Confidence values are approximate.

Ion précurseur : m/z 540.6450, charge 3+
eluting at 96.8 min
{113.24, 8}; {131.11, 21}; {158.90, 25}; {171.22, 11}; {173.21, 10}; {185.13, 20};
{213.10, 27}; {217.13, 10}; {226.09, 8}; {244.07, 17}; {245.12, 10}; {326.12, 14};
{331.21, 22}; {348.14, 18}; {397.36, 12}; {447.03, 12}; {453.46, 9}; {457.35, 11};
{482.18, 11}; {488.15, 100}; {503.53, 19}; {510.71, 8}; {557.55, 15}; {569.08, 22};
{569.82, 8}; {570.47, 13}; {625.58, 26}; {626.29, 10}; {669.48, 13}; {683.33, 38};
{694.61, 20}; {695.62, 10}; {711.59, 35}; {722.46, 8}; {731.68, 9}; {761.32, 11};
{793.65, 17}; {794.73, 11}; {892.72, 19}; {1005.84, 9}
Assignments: 331.21 is y3; 348.14 is y6++; 397.36 is y7++; 447.03 is y8++; 488.15 is y13+++; 503.53 is y9++; 557.55 is y5; 569.08 is y10++; 625.58 is y11++; 683.33 is y12++; 694.61 is y6; 695.62 is y6 iso1; 731.68 is y13++; 793.65 is y7; 794.73 is y7 iso1; 892.72 is y8; 1005.84 is y9
Peptide call: ASPDLMLVVHLLSPK
Posterior probability: 0.99
Other contenders: -
Mods: none; Calculated mass: 1618.9116 Da; Share of listed intensity explained: 54%; Measured neutral mass: 1618.913 Da

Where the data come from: The sample under study is from Methylorubrum extorquens PA1. Experimental condition: strain: PA1; material: bacterial cells. Digestion of the proteins employed trypsin. Spectra were acquired by HCD fragmentation; the instrument was Orbitrap Fusion. The fragment scans are low resolution (about ±0.5 m/z).